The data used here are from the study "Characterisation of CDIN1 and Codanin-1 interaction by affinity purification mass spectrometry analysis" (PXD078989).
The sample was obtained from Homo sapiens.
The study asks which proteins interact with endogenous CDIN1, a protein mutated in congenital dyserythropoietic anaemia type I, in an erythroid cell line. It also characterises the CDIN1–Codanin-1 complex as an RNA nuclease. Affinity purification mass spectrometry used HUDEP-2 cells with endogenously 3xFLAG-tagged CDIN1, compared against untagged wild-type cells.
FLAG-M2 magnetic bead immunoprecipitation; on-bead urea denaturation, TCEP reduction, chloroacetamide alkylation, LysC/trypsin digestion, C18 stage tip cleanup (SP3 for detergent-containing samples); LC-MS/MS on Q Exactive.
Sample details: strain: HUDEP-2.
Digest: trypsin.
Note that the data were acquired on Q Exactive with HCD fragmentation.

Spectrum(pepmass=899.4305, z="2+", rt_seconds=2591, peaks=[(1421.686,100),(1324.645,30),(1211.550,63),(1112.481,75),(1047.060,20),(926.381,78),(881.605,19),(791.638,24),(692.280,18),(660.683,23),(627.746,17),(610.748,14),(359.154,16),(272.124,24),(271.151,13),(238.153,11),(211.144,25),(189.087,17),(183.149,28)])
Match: TSTSPIVK(cm)SFNRNEC(cam), 75%
Annotation: 692.280 (y5), 926.381 (y7), 1112.481 (y8), 1211.550 (y9), 1324.645 (y10), 1421.686 (y11), 189.087 (b2), 272.124 (b3-H2O), 359.154 (b4-H2O), 183.149 (int(PI-CO)), 211.144 (int(PI)), 271.151 (int(NR))